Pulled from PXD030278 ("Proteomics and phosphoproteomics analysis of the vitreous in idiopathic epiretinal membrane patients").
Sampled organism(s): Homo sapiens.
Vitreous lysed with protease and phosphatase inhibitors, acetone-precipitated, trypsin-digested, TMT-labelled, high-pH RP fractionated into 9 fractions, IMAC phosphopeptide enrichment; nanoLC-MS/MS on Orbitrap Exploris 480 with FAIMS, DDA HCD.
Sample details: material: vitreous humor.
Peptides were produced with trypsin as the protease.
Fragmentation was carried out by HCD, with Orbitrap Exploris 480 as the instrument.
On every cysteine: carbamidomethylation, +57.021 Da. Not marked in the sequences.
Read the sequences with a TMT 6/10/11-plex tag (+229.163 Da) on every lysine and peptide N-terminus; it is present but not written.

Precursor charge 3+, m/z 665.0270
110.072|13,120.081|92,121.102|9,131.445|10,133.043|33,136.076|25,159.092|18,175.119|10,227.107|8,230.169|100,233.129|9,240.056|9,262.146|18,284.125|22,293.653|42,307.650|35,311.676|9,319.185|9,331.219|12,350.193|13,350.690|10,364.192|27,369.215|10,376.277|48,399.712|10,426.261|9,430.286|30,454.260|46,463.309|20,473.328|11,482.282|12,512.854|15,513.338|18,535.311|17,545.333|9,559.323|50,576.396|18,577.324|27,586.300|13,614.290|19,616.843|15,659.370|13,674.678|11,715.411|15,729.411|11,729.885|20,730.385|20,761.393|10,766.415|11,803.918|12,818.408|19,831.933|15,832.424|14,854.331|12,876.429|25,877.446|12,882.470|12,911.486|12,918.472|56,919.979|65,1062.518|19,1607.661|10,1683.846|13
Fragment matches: none made
Proposed sequence: no confident match